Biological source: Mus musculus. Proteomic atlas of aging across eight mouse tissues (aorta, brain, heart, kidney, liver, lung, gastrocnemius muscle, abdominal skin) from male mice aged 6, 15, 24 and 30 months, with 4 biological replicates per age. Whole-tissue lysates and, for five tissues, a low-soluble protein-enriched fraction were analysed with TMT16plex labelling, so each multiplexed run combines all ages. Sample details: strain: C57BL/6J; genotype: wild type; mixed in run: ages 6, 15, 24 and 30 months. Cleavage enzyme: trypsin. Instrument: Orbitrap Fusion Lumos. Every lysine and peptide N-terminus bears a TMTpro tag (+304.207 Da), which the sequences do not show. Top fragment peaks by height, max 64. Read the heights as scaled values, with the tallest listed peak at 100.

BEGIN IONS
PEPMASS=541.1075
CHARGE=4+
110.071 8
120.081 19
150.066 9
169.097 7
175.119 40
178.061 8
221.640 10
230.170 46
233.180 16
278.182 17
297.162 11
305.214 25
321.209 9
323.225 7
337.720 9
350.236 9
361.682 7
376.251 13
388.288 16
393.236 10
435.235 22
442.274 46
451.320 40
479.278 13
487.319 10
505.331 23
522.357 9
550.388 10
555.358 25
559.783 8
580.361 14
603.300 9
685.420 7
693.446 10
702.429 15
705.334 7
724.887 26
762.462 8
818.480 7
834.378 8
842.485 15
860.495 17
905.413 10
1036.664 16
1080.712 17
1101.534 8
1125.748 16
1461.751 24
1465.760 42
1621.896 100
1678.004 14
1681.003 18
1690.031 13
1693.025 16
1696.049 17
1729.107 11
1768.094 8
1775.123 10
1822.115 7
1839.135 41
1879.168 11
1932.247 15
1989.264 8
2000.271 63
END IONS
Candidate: ALKDKIEK
P(correct): 90%
Calculated monoisotopic mass: 2160.3988 Da
Species: Mus musculus
Order not shown by the fragments: L2-D4
Fragment assignments: 305.21 = intact tag, 376.25 = b1, 451.32 = y1, 580.36 = y2, 693.45 = y3, 1036.66 = b4, 1125.75 = y4